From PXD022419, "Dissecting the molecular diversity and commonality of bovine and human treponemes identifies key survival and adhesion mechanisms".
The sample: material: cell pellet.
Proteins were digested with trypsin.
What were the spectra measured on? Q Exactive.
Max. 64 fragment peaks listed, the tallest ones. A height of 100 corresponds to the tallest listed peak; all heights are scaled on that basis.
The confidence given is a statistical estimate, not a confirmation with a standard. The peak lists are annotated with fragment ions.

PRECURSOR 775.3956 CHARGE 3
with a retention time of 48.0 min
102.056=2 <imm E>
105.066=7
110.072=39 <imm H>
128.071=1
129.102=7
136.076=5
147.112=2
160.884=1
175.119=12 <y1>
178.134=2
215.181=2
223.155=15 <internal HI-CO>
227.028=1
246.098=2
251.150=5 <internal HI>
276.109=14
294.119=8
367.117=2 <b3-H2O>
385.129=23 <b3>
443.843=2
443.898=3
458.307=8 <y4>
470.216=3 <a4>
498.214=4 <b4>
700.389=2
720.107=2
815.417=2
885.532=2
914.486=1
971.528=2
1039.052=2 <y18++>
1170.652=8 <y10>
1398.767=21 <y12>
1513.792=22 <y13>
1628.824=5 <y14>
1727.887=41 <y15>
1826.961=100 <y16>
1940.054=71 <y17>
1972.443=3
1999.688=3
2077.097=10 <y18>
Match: SC(+57.02)HIVVDDVEREQVAEGIIR
Estimated confidence: confident, 99%
Modified residues: carbamidomethylation on C2; Chemical formula: C97H162N30O34S; Precursor mass error: +2.5 ppm; Explained intensity: 85%; Bond coverage: 10 of 19; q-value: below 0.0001; Observed mass: 2323.165 Da; Order not shown by the fragments: S1-C2, V9-E10, R11-E16, G17-I19